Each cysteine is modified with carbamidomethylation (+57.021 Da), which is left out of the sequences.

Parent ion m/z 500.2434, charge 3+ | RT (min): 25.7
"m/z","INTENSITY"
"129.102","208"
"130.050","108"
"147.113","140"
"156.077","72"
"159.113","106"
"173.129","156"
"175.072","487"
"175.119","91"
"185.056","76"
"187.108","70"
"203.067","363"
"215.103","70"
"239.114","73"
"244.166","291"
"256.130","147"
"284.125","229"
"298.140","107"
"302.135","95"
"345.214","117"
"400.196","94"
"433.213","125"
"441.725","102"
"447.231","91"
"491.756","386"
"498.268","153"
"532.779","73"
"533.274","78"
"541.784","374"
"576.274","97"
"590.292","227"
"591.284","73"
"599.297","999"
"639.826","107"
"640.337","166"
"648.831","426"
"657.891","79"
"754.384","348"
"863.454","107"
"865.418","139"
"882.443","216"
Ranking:
1. DSVDSLQNGTHTPK (near certain, 99%)
PTMs: none
Cleavages seen: 10 of 13
Order taken from the database: D1-S2, G9-H11
Peak identities: 147.113 -> y1; 244.166 -> y2; 345.214 -> y3; 640.337 -> y6; 754.384 -> y7; 882.443 -> y8; 441.725 -> y8^2; 498.268 -> y9^2; 541.784 -> y10^2; 599.297 -> y11^2; 648.831 -> y12^2; 203.067 -> b2; 302.135 -> b3; 129.102 -> y1-18; 865.418 -> y8-17; 433.213 -> y8-17^2; 532.779 -> y10-18^2; 533.274 -> y10-17^2; 590.292 -> y11-18^2; 639.826 -> y12-18^2; 185.056 -> b2-18; 284.125 -> b3-18; 175.072 -> a2; 159.113 -> int(SV-28); 187.108 -> int(SV); 215.103 -> int(VD); 239.114 -> int(TH)

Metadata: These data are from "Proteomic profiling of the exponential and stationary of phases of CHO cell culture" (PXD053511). The sample material stems from Cricetulus griseus. Recorded for this sample: strain: CHO-K1GS (non-antibody producing); material: cell pellet; medium: CD FortiCHO with 4 mM L-glutamine; treatment: cycloheximide before harvest; dose: 100 µg/ml for 5 min; time: 96 h (exponential phase). For digestion, trypsin was used. The peptide ions were fragmented by HCD; the mass spectrometer was Orbitrap Eclipse.